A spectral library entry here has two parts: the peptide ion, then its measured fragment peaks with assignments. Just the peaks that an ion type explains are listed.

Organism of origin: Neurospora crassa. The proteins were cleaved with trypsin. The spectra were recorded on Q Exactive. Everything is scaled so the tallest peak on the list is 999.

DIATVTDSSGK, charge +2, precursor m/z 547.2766
129.103:480 (y1-H2O)
130.087:74 (y1-NH3)
147.113:124 (y1)
186.124:27 (y2-H2O)
201.124:999 (a2)
204.136:62 (y2)
229.117:273 (b2)
291.167:102 (y3)
302.172:32 (int TVT)
378.199:144 (y4)
493.227:99 (y5)
594.274:225 (y6)
693.343:84 (y7)
794.392:67 (y8)
865.429:157 (y9)
Chance of being right: 0.90

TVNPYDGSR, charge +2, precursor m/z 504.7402
112.087:92 (Imm-R-NH3)
136.076:342 (Imm-Y)
158.093:107 (y1-NH3)
173.129:999 (a2)
175.120:636 (y1)
183.114:51 (b2-H2O)
201.123:253 (b2)
209.092:142 (y4-NH3 2+)
319.168:464 (y3)
347.662:146 (y6 2+)
434.199:146 (y4)
597.259:98 (y5)
694.316:395 (y6)
808.357:189 (y7)
Chance of being right: 0.99

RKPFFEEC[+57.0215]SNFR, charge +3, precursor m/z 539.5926
102.056:125 (Imm-E)
112.088:46 (Imm-R-NH3)
120.081:999 (Imm-F)
133.043:118 (Imm-C(cam))
157.109:114 (y1-H2O)
158.093:35 (y1-NH3)
175.120:255 (y1)
249.122:39 (int FE-CO)
268.176:86 (b2-NH3)
277.118:45 (int FE)
285.204:138 (b2)
305.161:79 (y2-NH3)
322.186:97 (y2)
419.203:34 (y3-NH3)
436.230:127 (y3)
501.330:247 (a4)
523.264:394 (y4)
529.327:167 (b4)
648.399:97 (a5)
666.270:29 (y5-NH3)
676.388:45 (b5)
683.295:483 (y5)
794.323:121 (y6-H2O)
805.434:36 (b6)
812.336:402 (y6)
923.363:115 (y7-H2O)
941.379:233 (y7)
1088.437:37 (y8)
Chance of being right: 0.99

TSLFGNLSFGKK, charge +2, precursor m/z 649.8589
120.081:999 (Imm-F)
129.103:903 (y1-H2O)
130.087:237 (y1-NH3)
147.113:319 (y1)
161.093:343 (a2)
171.077:260 (b2-H2O)
189.088:513 (b2)
284.161:598 (b3-H2O)
319.140:115 (int FGN)
332.231:181 (y3)
333.192:94 (int FGK)
479.300:252 (y4)
499.277:115 (y9 2+)
566.332:344 (y5)
793.460:156 (y7)
850.480:716 (y8)
997.551:678 (y9)
Chance of being right: 0.99